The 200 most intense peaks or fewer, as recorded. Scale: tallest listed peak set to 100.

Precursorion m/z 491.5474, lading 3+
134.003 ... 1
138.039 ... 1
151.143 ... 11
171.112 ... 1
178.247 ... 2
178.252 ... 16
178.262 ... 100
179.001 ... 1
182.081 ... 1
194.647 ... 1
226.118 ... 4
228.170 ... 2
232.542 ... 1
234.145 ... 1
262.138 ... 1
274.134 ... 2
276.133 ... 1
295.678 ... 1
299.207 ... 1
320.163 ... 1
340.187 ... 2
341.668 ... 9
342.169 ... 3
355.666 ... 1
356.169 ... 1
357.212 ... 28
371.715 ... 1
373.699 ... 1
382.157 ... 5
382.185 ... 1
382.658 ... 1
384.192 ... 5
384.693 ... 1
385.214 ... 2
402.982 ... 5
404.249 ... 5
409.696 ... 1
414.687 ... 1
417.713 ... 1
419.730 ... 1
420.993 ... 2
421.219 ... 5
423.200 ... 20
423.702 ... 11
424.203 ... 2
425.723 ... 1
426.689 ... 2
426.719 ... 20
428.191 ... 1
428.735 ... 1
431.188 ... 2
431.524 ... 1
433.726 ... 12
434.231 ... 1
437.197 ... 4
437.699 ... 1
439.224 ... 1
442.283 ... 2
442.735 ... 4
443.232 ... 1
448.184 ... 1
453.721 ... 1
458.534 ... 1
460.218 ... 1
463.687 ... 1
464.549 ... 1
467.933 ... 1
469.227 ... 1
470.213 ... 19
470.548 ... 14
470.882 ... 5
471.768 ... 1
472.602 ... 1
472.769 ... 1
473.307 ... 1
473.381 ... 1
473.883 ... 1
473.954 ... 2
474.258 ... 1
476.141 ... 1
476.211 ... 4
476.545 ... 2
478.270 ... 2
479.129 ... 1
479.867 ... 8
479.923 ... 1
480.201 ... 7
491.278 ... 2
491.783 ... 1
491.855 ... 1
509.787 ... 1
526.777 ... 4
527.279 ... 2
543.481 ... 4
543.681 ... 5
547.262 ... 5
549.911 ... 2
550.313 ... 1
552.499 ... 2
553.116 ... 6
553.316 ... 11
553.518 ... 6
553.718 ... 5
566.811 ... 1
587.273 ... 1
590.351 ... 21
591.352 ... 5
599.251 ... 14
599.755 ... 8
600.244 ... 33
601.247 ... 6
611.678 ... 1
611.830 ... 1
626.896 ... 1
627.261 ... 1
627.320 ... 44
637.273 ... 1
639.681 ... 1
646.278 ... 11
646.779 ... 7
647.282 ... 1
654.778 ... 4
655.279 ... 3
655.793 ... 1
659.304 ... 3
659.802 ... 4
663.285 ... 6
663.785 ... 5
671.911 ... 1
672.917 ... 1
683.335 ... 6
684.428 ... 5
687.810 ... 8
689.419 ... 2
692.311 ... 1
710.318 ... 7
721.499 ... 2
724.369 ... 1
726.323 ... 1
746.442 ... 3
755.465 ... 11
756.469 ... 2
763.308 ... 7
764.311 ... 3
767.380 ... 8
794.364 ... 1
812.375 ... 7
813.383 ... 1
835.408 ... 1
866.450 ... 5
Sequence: FQRDYYDRM(ox)Y
Reliability: confident
Modifications: oxidation on M9 | Calculated mass: 1471.6190 Da | Precursor error: +0.9 ppm | Species: Homo sapiens | Precursor neutral mass: 1471.620 Da | Stretches of unproven order: R3-D4, D7-M9
Fragment assignments: y4 600.244, precursor-64^3 470.213, y8^2 599.251, precursor-64^3 isotope 470.548, b9^2 646.278, y8^2 isotope 599.755, y5 763.308, b9^2 isotope 646.779, b5 710.318, y4 isotope 601.247, y9^2 663.285, precursor-64^3 2nd isotope 470.882, b4 547.262, y3-64 421.219, y9^2 isotope 663.785, y5^2 382.157, b6^2 437.197, y5 isotope 764.311, b4^2 274.134, y6^2 463.687, y5^2 isotope 382.658, b2 276.133, y1 182.081, b5^2 355.666, b9-18^2 637.273, b5-18 692.311, b9^2 2nd isotope 647.282, b6-18^2 428.191, b6^2 isotope 437.699, b5^2 isotope 356.169

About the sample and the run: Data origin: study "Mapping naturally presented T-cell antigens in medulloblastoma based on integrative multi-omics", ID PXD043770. The biological material was derived from Homo sapiens. No protease step here; the peptides were measured undigested. These are CID spectra acquired on Orbitrap Fusion Lumos.